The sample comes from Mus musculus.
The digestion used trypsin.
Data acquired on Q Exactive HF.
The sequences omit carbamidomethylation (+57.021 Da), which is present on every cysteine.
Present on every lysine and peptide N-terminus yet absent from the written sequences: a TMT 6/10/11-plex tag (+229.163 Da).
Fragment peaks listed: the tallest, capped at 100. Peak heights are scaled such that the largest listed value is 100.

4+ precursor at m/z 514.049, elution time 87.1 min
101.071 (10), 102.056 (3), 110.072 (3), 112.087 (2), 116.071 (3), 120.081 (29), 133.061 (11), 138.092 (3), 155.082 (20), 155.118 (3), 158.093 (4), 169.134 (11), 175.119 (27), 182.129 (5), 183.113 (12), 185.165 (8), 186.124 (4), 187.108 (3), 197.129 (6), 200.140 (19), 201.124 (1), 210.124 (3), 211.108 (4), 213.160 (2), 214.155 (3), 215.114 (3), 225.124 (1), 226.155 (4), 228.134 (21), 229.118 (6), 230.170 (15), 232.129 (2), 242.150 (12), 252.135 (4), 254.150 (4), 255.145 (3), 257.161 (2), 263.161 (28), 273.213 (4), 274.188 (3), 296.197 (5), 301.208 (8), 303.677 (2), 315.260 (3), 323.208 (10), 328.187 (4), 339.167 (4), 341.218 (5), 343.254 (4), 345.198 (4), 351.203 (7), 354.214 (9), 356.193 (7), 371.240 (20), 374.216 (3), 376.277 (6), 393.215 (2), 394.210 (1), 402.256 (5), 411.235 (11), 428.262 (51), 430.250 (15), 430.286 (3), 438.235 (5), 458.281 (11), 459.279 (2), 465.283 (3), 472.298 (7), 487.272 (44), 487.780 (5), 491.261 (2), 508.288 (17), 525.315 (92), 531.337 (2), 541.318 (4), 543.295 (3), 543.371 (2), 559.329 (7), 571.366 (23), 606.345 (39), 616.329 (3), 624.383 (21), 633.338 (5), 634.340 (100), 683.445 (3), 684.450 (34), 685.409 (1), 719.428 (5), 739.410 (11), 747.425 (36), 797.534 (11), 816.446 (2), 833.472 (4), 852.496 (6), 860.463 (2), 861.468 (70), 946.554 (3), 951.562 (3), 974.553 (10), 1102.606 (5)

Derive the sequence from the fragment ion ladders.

Precursor m/z 514.049 at 4+ works out to 2052.167 Da neutral mass.

y ladder (C-terminus first), start = water + proton (19.018):
y1 175.119: +156.101 = R
y2 274.188: +99.069 = V
y3 371.240: +97.052 = P
y4 428.262: +57.022 = G
y5 525.315: +97.053 = P
y6 624.383: +99.068 = V
y7 739.410: +115.027 = D
y8 852.496: +113.086 = L/I
y9 951.562: +99.066 = V
What is left from the last y ion to MH+: 1101.61 = a stretch of undetermined residues

Beginning at a proton (1.007), read the b ions from the N-terminus:
b1 301.208: +300.201 = A with the terminal +229.16
b2 430.250: +129.042 = E
b3 487.272: +57.022 = G
b4 634.340: +147.068 = F
b5 747.425: +113.085 = L/I
b6 861.468: +114.043 = N
b7 974.553: +113.085 = L/I
b8 1102.606: +128.053 = Q

The matched peptide is AEGFINLQVIDVPGPVR, calculated mass 2052.157 Da. Telling L from I takes more than these masses.

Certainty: 99%
Ion assignments:
175.119: y1+
274.188: y2+
371.240: y3+
186.124: y3++
428.262: y4+
525.315: y5+
263.161: y5++
624.383: y6+
739.410: y7+
852.496: y8+
951.562: y9+
301.208: b1+
430.250: b2+
487.272: b3+
634.340: b4+
747.425: b5+
861.468: b6+
974.553: b7+
1102.606: b8+
158.093: y1-NH3+
257.161: y2-NH3+
354.214: y3-NH3+
411.235: y4-NH3+
508.288: y5-NH3+
616.329: b4-H2O+
273.213: a1+
402.256: a2+
459.279: a3+
606.345: a4+
719.428: a5+
833.472: a6+
946.554: a7+
155.082: int PG
169.134: int VP-CO
185.165: int VI-CO
197.129: int VP
200.140: int IN-CO
201.124: int ID-CO
213.160: int VI
214.155: int LQ-CO
228.134: int IN
229.118: int ID
242.150: int LQ
252.135: int PGP
254.150: int VPG
328.187: int VID
341.218: int INL
351.203: int VPGP
356.193: int NLQ
101.071: immonium Q
102.056: immonium E
112.087: immonium R-NH3
120.081: immonium F
230.170: cleaved tag